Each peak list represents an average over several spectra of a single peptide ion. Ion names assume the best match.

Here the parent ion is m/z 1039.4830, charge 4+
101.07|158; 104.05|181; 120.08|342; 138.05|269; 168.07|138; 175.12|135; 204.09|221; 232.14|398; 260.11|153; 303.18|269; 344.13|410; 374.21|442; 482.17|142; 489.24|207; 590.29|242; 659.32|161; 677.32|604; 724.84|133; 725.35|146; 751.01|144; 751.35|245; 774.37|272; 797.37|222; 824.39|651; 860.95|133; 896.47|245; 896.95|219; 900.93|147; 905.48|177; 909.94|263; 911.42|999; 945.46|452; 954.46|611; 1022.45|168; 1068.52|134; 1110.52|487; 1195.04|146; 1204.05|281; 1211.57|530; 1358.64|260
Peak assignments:
immonium Q	101.07
immonium M	104.05
immonium F	120.08
y1	175.12
y2	232.14
int(MQ)	260.11
y3	303.18
int(PMD)	344.13
y4	374.21
y5	489.24
y6	590.29
b10 2+	659.32
y7	677.32
b11 2+	724.84
b11 2+ 13C	725.35
b19 3+	751.01
b19 3+ 13C	751.35
b12 2+	774.37
y8	824.39
b16-H3PO4 2+	905.48
b15-H2O 2+	909.94
y9	911.42
b16-H2O 2+	945.46
b16 2+	954.46
y10-NH3	1022.45
b18 2+	1068.52
y11	1110.52
b21-H2O 2+	1204.05
y12	1211.57
y13	1358.64
ID: [iTRAQ4plex]-IRSTST[Phospho]PNVHMVSTTAPMDSSLMQFTAQSFSTDAAGR (0.40); [iTRAQ4plex]-IRS[Phospho]TSTPNVHMVSTTAPMDSSLMQFTAQSFSTDAAGR (0.25); [iTRAQ4plex]-IRSTS[Phospho]TPNVHMVSTTAPMDSSLMQFTAQSFSTDAAGR (0.25); [iTRAQ4plex]-IRST[Phospho]STPNVHMVSTTAPMDSSLMQFTAQSFSTDAAGR (0.10)
The fragments leave the site open.
Protein match: Serine/threonine-protein kinase A-Raf (Araf, P04627)
Position in protein: 210-246

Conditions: This one is from Mus musculus. Method used for fragmentation: HCD.